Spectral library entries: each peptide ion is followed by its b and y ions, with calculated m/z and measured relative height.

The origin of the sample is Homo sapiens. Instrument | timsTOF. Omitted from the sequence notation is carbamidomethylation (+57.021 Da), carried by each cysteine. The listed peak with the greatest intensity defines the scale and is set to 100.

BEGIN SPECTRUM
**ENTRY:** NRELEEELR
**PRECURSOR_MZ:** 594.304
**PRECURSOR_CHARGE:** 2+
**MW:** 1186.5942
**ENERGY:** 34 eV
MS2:
1013.490(47) b(8)
917.457(48) y(7)
900.406(61) b(7)
788.415(6) y(6)
771.363(100) b(6)
675.331(61) y(5)
642.321(27) b(5)
288.203(96) y(2)
END SPECTRUM

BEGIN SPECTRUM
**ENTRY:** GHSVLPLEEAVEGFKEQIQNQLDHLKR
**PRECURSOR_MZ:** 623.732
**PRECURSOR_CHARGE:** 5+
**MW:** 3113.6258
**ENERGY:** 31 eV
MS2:
1023.569(8) y(8)
992.024(52) y(16) 2+
962.494(50) b(9)
927.503(71) y(15) 2+
909.526(48) y(7)
833.452(17) b(8)
781.468(32) y(6)
761.410(48) y(12) 2+
733.370(53) b(14) 2+
704.409(48) b(7)
668.384(36) y(5)
553.357(47) y(4)
494.272(93) b(5)
481.751(71) b(9) 2+
381.188(100) b(4)
282.120(71) b(3)
END SPECTRUM

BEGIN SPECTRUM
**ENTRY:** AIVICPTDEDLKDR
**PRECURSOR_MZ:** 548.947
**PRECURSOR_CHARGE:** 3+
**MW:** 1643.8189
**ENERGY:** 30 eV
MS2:
1248.552(8) y(10)
1088.522(45) y(9)
991.469(14) y(8)
890.421(6) y(7)
787.398(9) y(13) 2+
775.394(21) y(6)
730.856(15) y(12) 2+
681.322(11) y(11) 2+
654.364(12) b(6)
646.352(21) y(5)
624.780(66) y(10) 2+
544.765(100) y(9) 2+
531.325(13) y(4)
496.238(23) y(8) 2+
418.241(49) y(3)
397.281(15) b(4)
388.201(14) y(6) 2+
290.146(6) y(2)
284.197(14) b(3)
185.128(9) b(2)
END SPECTRUM

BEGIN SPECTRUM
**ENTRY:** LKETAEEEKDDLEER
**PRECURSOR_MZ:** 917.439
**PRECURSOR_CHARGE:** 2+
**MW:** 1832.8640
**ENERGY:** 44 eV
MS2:
1530.717(25) b(13)
1362.602(37) y(11)
1173.563(59) b(10)
1058.536(57) b(9)
1033.480(38) y(8)
930.441(9) b(8)
904.437(68) y(7)
672.356(24) b(6)
661.315(50) y(5)
546.288(64) y(4)
543.314(37) b(5)
304.162(100) y(2)
242.186(68) b(2)
END SPECTRUM

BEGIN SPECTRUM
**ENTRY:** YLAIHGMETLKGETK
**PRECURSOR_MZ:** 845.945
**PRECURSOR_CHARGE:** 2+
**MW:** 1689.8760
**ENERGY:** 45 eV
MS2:
1257.666(46) b(11)
1230.615(74) y(11)
1093.556(43) y(10)
1036.534(51) y(9)
915.439(63) b(8)
786.397(62) b(7)
776.451(35) y(7)
655.356(50) b(6)
598.335(100) b(5)
562.320(67) y(5)
434.225(76) y(4)
348.192(79) b(3)
END SPECTRUM

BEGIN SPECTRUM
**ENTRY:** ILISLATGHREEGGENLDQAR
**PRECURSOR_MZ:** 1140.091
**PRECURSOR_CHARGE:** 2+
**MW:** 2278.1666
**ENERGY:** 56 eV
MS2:
1217.539(80) y(11)
1088.497(72) y(10)
959.454(71) y(9)
906.541(56) b(9)
902.433(75) y(8)
769.482(81) b(8)
716.369(57) y(6)
374.215(100) y(3)
END SPECTRUM